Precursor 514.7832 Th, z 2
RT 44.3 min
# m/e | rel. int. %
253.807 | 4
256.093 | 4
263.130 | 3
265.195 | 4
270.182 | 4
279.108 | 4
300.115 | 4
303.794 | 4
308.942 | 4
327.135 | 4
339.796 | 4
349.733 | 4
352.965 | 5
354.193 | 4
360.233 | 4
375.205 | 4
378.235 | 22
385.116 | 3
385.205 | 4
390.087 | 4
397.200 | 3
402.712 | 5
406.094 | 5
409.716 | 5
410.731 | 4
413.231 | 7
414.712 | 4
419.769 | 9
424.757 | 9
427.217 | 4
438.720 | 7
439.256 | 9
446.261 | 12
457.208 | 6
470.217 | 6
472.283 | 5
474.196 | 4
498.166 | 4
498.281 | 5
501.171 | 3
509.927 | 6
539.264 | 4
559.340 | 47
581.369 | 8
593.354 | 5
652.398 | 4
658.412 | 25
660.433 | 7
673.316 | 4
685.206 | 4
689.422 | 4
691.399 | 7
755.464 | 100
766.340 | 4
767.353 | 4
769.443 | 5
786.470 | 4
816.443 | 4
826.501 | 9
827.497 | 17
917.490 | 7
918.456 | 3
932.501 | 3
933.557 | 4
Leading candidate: DSAPVLEGLK (99%)
Formula: C45H77N11O16 | Monoisotopic mass: 1027.5550 Da | Error: -3.0 ppm | Backbone bonds with an ion: 5 of 9 | Protein match: Mitochondrial proton/calcium exchanger protein (LETM1, Q0VCA3) | Residues: 519-528 | Taxon: Bos taurus | Precursor neutral mass: 1027.552 Da | Stretches of unproven order: D1-S2, E7-K10
Assigned peaks:
b3-H2O 256.093
y7(2+) 378.235
int. PVLE 439.256
y4 446.261
b5 470.217
y5 559.340
y6 658.412
y7 755.464
y8 826.501

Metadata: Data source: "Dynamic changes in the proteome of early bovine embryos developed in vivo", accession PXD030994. The sample originates from Bos taurus. Embryo pools lysed, reduced, alkylated and Trypsin/LysC digested with PreOmics iST kit; one embryo-equivalent (~300 ng) on Aurora C18 nanoLC column, 120 min gradient, timsTOF Pro DDA-PASEF; spectral counting quantification. Conditions of this sample: strain: Holstein (donor dams); material: pooled embryos; setting: developed in vivo; time: blastocyst. The enzyme used for digestion was trypsin. The measurements were made on timsTOF Pro.